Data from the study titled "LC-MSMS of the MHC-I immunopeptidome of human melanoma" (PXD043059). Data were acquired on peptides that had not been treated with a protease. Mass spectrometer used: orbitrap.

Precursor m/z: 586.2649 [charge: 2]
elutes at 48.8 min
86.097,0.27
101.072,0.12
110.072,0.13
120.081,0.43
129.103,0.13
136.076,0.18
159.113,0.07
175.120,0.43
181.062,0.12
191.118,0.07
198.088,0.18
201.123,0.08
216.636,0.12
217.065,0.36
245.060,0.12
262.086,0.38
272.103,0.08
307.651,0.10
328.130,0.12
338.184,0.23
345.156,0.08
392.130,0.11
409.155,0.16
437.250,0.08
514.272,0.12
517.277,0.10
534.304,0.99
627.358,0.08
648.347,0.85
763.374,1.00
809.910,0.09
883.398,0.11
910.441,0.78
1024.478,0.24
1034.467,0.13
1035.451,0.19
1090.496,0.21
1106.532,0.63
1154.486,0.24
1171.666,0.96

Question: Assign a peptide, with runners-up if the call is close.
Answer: M(ox)NFDNPVYR 99%

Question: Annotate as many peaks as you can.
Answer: [(120.081, "imm(F)"), (136.076, "imm(Y)"), (175.120, "y1"), (198.088, "b2-CH4SO"), (245.060, "b2-NH3"), (262.086, "b2"), (338.184, "y2"), (345.156, "b3-CH4SO"), (392.130, "b3-NH3"), (409.155, "b3"), (437.250, "y3"), (517.277, "y4-NH3"), (534.304, "y4"), (648.347, "y5"), (763.374, "y6"), (910.441, "y7"), (1024.478, "y8")]